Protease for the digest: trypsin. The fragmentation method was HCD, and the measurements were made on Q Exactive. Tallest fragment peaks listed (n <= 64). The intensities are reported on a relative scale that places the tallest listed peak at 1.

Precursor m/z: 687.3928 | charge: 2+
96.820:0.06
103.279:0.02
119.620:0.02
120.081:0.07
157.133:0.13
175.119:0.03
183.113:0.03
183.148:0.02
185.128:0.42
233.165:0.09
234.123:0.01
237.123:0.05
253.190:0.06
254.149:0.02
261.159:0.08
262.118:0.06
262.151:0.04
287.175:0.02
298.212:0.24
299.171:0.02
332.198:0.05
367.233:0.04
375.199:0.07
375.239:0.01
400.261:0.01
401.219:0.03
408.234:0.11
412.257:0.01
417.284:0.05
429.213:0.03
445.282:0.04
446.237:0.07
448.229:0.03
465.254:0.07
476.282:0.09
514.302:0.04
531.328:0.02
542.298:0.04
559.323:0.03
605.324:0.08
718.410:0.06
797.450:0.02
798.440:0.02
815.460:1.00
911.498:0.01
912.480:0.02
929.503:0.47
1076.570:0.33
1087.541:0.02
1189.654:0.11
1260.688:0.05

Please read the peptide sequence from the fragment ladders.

Precursor m/z = 687.3928, charge = 2+, neutral mass = 1372.771 Da.

y ions, from the C-terminus, starting at water plus a proton (19.018):
y1 175.119: +156.101 = R
y2 262.151: +87.032 = S
y3 375.239: +113.088 = L/I
y4 476.282: +101.043 = T
y5 605.324: +129.042 = E
y6 718.410: +113.086 = L/I
y7 815.460: +97.050 = P
y8 929.503: +114.043 = N
y9 1076.570: +147.067 = F
y10 1189.654: +113.084 = L/I
y11 1260.688: +71.034 = A
Whole peptide (MH+) minus the last y ion: 113.09 = L/I

b ladder (N-terminus first), start = proton (1.007):
b2 185.128: +184.121 = possibly A + L/I (order not shown)
b3 298.212: +113.084 = L/I
b4 445.282: +147.070 = F
b5 559.323: +114.041 = N

The peptide comes out as IALFNPIETISR, calculated mass 1372.771 Da. The masses do not tell L from I, so that choice is not read from the ladders.

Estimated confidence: 99%
Assignments: 815.460 = y7, 929.503 = y8, 185.128 = b2, 1076.570 = y9, 298.212 = b3, 157.133 = a2, 1189.654 = y10, 408.234 = y7²⁺, 233.165 = internal LF-CO, 476.282 = y4, 261.159 = internal LF, 605.324 = y5, 120.081 = immonium F, 375.199 = internal LFN, 446.237 = internal ALFN, 465.254 = y8²⁺, 262.118 = internal FN, 718.410 = y6, 332.198 = internal ALF, 417.284 = a4, 1260.688 = y11, 262.151 = y2, 542.298 = b5-NH3, 445.282 = b4, 175.119 = y1, 559.323 = b5, 797.450 = y7-H2O, 531.328 = a5, 912.480 = y8-NH3, 798.440 = y7-NH3, 234.123 = internal FN-CO, 911.498 = y8-H2O, 375.239 = y3